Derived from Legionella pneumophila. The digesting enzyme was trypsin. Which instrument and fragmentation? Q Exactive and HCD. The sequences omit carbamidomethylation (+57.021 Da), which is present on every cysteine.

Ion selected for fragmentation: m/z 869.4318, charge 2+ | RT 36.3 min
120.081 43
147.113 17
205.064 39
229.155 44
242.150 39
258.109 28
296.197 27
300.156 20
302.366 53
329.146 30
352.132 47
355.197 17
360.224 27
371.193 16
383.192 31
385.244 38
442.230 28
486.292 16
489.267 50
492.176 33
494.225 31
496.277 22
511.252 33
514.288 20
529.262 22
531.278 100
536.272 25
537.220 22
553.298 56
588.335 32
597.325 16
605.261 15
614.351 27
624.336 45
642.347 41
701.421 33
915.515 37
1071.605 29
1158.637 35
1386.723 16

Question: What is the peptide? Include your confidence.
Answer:
1. M[+15.9949]GFNNSGVDVLVENVK 99%

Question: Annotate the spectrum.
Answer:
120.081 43 Imm-F
147.113 17 y1
205.064 39 b2
229.155 44 y2-NH3
242.150 39 none
258.109 28 none
296.197 27 none
300.156 20 none
302.366 53 none
329.146 30 none
352.132 47 b3
355.197 17 none
360.224 27 y3
371.193 16 int(GVDV)
383.192 31 none
385.244 38 none
442.230 28 int(VENV)
486.292 16 none
489.267 50 y4
492.176 33 none
494.225 31 none
496.277 22 none
511.252 33 none
514.288 20 none
529.262 22 none
531.278 100 none
536.272 25 none
537.220 22 none
553.298 56 none
588.335 32 y5
597.325 16 none
605.261 15 none
614.351 27 none
624.336 45 none
642.347 41 none
701.421 33 y6
915.515 37 y8
1071.605 29 y10
1158.637 35 y11
1386.723 16 y13

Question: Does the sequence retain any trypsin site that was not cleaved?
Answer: No, none.

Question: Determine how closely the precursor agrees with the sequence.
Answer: The error is +5.0 ppm, given a calculated m/z of 869.4274.

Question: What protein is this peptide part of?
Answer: Dihydroorotate dehydrogenase (quinone) (pyrD, Q5ZUH7), residues 107 to 122.

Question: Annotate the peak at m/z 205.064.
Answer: The ion b2 gives the peak at m/z 205.064; it corresponds to the first 2 residues (MG), charge 1+.